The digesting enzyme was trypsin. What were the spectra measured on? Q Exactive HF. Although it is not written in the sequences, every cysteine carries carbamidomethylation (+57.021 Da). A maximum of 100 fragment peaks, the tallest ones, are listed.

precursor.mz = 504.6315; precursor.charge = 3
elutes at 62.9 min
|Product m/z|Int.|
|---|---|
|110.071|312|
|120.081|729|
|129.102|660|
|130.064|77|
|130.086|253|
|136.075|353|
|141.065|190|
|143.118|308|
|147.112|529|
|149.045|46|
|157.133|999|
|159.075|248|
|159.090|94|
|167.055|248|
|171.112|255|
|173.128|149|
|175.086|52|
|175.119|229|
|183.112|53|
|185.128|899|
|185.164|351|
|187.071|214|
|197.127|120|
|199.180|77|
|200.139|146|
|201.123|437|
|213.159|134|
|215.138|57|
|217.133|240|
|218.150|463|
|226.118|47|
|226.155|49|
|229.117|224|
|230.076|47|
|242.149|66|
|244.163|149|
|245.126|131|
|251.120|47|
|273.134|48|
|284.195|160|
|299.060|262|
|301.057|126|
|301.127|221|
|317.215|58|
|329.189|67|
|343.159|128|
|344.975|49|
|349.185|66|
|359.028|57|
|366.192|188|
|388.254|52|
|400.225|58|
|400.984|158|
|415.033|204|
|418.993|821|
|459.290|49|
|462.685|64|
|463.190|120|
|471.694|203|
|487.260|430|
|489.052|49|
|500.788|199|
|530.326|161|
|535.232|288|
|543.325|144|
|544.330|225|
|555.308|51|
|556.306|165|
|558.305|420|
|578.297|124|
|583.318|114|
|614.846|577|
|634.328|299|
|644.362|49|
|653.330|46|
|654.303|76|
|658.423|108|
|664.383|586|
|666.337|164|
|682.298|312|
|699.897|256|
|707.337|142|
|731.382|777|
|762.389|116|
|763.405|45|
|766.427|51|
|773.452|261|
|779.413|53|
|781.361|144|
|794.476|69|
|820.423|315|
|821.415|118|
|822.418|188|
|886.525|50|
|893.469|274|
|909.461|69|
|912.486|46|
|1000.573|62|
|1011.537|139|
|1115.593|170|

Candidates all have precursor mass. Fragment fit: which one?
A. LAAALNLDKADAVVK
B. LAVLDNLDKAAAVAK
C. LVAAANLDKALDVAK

Candidate B: LAVLDNLDKAAAVAK.

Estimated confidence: 0.99
Ion assignments: 129.102 = y1-H2O | 130.086 = y1-NH3 | 147.112 = y1 | 157.133 = a2 | 185.128 = b2 | 200.139 = y2-H2O | 201.123 = y2-NH3 | 218.150 = y2 | 242.149 = internal-AAV | 284.195 = b3 | 317.215 = y3 | 343.159 = internal-LDN | 388.254 = y4 | 459.290 = y5 | 500.788 = y10(2+) | 530.326 = y6 | 558.305 = y11(2+) | 614.846 = y12(2+) | 658.423 = y7 | 664.383 = y13(2+) | 699.897 = y14(2+) | 773.452 = y8 | 886.525 = y9 | 1000.573 = y10 | 1115.593 = y11
Likely co-fragmented peptide: HYYAFVPFSAGPR, charge 3, m/z 504.59; its peaks: 175.119 = y1 | 301.127 = b2 | 329.189 = y3 | 487.260 = y5 | 535.232 = b4 | 634.328 = y6 | 682.298 = b5 | 731.382 = y7 | 781.361 = b6